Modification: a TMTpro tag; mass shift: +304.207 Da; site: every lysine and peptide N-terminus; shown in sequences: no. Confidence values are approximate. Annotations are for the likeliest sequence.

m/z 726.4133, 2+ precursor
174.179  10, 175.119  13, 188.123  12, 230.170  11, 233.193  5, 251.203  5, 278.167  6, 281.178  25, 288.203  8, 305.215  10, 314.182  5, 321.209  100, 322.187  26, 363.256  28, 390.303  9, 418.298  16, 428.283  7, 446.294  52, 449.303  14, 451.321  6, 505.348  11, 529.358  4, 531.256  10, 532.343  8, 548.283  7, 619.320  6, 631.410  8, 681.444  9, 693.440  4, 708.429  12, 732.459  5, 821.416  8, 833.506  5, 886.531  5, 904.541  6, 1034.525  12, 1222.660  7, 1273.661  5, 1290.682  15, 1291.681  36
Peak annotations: y1 = 175.12; y2 = 322.19; y4 = 548.28; y5 = 619.32; y7 = 821.42; y9 = 1034.53; b1 = 418.30; b2 = 532.34; b3 = 631.41; b4 = 732.46; b5 = 833.51; b6 = 904.54; y4-NH3 = 531.26; b6-H2O = 886.53; a1 = 390.30; cleaved tag = 305.22
Suggested sequence: LNVTTAPEFR
How sure: 0.99
Explained intensity: 28%
Bond coverage: 8 of 9
Taxon: Mus musculus
Precursor neutral mass: 1450.812 Da
Cleavage: one end was not made by the enzyme

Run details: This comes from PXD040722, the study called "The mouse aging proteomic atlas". The sample under study is from Mus musculus. Experimental condition: strain: C57BL/6J; genotype: wild type; mixed in run: ages 6, 15, 24 and 30 months. Protein cleavage by trypsin. Instrument for these spectra: Orbitrap Fusion Lumos.